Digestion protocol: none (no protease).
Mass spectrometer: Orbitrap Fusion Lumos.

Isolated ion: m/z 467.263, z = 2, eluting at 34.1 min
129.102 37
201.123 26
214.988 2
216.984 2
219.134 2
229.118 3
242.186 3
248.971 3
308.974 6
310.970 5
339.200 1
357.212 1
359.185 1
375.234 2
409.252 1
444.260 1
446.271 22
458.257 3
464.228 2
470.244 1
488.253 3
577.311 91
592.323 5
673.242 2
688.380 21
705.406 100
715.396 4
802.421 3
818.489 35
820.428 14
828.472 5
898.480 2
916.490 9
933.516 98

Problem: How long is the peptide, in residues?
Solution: Residues: 8.

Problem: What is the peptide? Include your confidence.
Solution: DLKMARSL (confidence 99%)

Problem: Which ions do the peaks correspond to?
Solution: a2 201.123; y2 219.134; b2 229.118; int(LK) 242.186; b3-H2O 339.200; b3 357.212; int(MAR) 359.185; y3 375.234; int(LKMA) 444.260; y4 446.271; precursor-H2O++ 458.257; b4-H2O 470.244; b4 488.253; y5 577.311; y6-NH3 688.380; y6 705.406; b6 715.396; b7 802.421; y7 818.489; precursor 933.516

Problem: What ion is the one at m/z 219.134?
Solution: The ion at m/z 219.134 is y2, corresponding to the last 2 residues (SL), charge 1+.